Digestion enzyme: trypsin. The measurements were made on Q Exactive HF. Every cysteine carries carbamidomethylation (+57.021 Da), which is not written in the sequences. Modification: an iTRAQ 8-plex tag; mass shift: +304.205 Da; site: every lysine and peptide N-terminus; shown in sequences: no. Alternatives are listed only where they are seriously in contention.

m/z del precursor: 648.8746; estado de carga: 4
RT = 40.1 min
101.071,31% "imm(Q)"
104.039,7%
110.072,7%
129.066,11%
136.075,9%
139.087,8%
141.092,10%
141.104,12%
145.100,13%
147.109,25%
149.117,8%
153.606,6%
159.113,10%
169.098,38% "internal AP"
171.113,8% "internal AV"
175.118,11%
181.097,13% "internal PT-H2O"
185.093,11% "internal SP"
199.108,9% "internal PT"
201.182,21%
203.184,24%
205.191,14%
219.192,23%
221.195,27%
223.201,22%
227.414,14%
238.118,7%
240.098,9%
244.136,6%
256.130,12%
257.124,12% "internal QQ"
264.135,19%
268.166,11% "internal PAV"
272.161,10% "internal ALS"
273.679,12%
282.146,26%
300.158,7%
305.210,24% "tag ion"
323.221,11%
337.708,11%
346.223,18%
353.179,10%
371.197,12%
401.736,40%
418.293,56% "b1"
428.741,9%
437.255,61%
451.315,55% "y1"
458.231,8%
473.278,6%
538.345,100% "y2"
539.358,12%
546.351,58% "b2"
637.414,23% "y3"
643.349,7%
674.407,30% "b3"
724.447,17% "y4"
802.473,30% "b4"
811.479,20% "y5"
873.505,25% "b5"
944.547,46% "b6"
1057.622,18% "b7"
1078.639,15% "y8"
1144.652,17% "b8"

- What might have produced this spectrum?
  LQQQAALSPTTAPAVSSVSK
Assignment confidence: very strong

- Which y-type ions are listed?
  y1, y2, y3, y4, y5 and y8.

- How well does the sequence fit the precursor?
  By calculation the m/z is 648.8759, which means an error of -2.0 ppm.

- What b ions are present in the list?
  b1, b2, b3, b4, b5, b6, b7 and b8.